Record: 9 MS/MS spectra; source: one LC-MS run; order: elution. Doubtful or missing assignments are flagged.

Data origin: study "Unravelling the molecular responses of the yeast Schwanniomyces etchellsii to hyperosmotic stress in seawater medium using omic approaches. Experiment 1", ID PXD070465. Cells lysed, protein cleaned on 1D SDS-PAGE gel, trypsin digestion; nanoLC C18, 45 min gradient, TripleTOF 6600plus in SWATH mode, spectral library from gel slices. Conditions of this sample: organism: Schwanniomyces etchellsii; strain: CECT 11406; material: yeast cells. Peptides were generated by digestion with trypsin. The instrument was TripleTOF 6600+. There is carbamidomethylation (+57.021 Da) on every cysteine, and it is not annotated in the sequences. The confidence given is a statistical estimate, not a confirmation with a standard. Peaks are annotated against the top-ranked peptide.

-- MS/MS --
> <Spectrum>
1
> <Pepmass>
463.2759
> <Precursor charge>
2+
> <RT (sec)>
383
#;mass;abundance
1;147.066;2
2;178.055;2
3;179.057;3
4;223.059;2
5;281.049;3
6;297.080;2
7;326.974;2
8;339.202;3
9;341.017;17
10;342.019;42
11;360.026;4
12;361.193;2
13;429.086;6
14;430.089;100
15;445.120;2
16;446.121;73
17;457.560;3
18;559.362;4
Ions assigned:
559.36 y5
Peptide call: (pyro)-QVGVGKLNK, probability 60%

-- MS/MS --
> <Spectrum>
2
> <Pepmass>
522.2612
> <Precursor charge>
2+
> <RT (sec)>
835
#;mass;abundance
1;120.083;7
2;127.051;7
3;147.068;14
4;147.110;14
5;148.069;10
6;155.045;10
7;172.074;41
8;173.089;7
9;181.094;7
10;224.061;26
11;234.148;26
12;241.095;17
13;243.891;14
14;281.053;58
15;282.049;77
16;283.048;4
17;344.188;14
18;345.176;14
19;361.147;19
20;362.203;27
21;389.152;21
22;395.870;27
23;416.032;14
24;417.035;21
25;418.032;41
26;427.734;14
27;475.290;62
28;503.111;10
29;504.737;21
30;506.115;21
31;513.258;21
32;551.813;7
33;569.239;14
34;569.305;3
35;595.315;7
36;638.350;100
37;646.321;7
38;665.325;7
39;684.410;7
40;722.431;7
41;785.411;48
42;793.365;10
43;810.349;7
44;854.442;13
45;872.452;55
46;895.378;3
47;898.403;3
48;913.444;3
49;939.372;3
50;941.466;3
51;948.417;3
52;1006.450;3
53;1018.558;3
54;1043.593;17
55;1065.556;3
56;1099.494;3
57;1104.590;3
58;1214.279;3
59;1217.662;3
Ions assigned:
234.15 y2 +SK
362.20 y3 +Q
475.29 y4 +L
638.35 y5 +Y
785.41 y6 +F
872.45 y7 +S
172.07 b2 +GN
569.24 b5 +SFY
344.19 y3-H2O
345.18 y3-NH3
854.44 y7-H2O
155.05 b2-NH3
241.10 b3-H2O
389.15 b4-NH3
793.37 b7-NH3
513.26 prec-H2O²⁺
120.08 immonium F
Peptide call: GNSFYLQSK, probability 99%

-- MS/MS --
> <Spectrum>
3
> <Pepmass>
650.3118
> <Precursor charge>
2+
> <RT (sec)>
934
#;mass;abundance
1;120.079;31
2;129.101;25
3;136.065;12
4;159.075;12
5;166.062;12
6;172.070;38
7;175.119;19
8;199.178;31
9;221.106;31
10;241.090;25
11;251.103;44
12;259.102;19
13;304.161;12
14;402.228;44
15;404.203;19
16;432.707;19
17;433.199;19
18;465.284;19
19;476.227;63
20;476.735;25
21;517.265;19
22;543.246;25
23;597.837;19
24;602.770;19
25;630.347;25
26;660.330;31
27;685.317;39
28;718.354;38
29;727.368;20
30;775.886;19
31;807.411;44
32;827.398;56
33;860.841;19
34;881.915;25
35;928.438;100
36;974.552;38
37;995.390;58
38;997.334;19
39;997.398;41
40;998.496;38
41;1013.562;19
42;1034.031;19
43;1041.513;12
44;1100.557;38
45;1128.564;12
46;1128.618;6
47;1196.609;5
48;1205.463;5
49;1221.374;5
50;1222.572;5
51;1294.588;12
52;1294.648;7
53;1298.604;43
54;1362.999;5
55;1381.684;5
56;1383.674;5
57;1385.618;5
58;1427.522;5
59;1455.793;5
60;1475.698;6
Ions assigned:
827.40 y8
928.44 y9 +T
1041.51 y10 +L
1128.56 y11 +S
172.07 b2 +NG
259.10 b3 +S
241.09 b3-H2O
543.25 b6-NH3
998.50 b10-H2O
Peptide call: NGSLTSEVVEHAG, probability 90%

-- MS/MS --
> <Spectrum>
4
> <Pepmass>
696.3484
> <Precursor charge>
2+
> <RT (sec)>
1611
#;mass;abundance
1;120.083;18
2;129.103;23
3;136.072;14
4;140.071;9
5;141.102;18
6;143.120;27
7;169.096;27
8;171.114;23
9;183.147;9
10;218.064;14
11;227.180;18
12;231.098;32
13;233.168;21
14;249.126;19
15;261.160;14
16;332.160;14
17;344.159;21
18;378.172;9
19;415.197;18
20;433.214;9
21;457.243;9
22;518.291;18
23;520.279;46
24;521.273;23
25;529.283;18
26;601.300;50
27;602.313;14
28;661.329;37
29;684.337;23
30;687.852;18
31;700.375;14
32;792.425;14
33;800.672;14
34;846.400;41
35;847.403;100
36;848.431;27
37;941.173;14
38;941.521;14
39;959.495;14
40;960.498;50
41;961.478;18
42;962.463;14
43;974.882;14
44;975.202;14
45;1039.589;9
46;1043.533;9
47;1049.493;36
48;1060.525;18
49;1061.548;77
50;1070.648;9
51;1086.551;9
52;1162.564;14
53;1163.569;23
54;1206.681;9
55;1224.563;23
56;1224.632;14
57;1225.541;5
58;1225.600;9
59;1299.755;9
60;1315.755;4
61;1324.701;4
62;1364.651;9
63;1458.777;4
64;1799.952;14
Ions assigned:
520.28 y4
846.40 y6 +YY
959.50 y7 +I
1060.53 y8 +T
169.10 b2 +AP
332.16 b3 +Y
433.21 b4 +T
129.10 y1-H2O
415.20 b4-H2O
141.10 a2
120.08 immonium F
Peptide call: APYTIYYPFEK, probability 99%

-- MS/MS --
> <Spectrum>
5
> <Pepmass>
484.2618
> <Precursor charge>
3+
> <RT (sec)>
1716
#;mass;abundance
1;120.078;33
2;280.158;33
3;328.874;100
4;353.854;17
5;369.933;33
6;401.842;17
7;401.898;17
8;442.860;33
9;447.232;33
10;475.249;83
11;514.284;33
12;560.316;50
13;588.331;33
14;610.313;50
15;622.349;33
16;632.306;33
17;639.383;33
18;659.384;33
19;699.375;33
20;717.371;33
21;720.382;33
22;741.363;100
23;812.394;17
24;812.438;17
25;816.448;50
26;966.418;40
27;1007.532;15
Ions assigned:
610.31 y5
741.36 y6 +M
812.39 y7 +A
639.38 b6
447.23 y8-H2O²⁺
622.35 b6-NH3
120.08 immonium F
Peptide call: INALQVAMTQSFK, probability 80%; LNALQVAMTQSFK, probability 10%

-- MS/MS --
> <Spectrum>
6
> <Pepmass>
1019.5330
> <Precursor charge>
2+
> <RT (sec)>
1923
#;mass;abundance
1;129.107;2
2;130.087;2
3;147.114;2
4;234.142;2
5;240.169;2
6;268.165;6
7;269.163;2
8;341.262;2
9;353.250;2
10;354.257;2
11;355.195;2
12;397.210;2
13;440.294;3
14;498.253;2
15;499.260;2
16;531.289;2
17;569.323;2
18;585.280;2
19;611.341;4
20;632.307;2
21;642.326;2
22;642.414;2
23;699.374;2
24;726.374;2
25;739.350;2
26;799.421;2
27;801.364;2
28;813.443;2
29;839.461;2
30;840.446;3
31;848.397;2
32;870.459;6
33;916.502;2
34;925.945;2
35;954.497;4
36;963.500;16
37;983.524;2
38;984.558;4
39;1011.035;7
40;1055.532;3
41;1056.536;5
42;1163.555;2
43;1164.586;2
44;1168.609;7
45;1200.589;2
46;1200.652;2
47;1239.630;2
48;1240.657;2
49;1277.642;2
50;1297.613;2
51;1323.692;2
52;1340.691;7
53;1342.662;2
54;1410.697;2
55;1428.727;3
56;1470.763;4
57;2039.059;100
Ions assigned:
147.11 y1 +K
234.14 y2 +S
397.21 y3 +Y
498.25 y4 +T
611.34 y5 +L
726.37 y6 +D
839.46 y7 +L
954.50 y8 +D
1055.53 y9 +T
1168.61 y10 +L
1239.63 y11 +A
1340.69 y12 +T
268.17 b3 +IPG
569.32 b6 +IST
799.42 b8 +ET
870.46 b9 +A
983.52 b10 +L
130.09 y1-NH3
1323.69 y12-NH3
240.17 a3
1011.04 prec-NH3²⁺
Peptide call: IPGISTETALTDLDLTYSK, probability 99%

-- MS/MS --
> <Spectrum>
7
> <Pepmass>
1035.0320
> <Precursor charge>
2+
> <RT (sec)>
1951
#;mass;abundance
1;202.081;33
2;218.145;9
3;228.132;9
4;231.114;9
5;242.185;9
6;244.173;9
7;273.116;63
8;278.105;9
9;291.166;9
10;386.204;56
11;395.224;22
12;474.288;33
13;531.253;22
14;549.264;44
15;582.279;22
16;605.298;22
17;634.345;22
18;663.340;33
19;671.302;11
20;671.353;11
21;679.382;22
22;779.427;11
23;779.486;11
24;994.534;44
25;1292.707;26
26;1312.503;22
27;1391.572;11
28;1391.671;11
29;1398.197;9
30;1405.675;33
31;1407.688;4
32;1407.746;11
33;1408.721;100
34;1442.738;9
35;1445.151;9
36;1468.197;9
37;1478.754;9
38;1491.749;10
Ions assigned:
395.22 y3 +TFK
679.38 y6 +NGL
1292.71 y13
1407.69 y14 +D
202.08 b2 +NS
273.12 b3 +A
386.20 b4 +L
549.26 b5 +Y
531.25 b5-H2O
228.13 internal GAV
Peptide call: NSALYLDGLESGAVNGLTFK, probability 90%

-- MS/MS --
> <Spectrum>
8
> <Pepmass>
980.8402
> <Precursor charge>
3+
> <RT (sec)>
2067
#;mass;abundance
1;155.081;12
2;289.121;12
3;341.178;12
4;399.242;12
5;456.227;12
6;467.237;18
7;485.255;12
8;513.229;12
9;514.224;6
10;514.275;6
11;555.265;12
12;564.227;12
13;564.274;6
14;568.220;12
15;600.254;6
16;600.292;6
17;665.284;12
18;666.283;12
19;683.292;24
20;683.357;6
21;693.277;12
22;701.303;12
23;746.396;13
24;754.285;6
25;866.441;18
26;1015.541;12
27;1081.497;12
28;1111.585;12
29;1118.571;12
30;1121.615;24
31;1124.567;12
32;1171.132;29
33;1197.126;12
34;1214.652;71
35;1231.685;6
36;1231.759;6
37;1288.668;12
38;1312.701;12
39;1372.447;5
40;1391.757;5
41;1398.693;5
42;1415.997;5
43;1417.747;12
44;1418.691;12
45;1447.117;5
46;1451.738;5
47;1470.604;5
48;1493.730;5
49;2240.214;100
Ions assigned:
746.40 y7
1118.57 y10 +DEK
1288.67 y12 +GI
1015.54 y19²⁺
2240.21 y21 +PI
1171.13 y22²⁺ +T
1214.65 y23²⁺ +S
1312.70 y25²⁺ +PV
513.23 b6
600.25 b7 +S
701.30 b8 +T
1111.59 b12
683.29 b8-H2O
155.08 internal GP
Peptide call: GSDGPVSTPITVVALEEGIDEKVGNSLEK, probability 90%

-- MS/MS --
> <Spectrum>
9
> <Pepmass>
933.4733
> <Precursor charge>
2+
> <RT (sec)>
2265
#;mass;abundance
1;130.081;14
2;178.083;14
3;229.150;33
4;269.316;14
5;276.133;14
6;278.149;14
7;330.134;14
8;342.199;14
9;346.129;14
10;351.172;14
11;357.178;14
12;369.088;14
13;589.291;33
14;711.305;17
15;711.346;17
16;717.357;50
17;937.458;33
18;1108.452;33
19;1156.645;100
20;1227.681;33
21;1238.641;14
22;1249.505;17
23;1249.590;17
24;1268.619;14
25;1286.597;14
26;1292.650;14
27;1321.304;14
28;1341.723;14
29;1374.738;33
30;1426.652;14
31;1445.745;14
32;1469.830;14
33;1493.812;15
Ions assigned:
589.29 y5
717.36 y6 +Q
1156.65 y10
1227.68 y11 +A
1374.74 y12 +F
937.46 b8
1445.75 b13-H2O
357.18 internal LQD
Peptide call: TFDQFANLVLQDAVER, probability 90%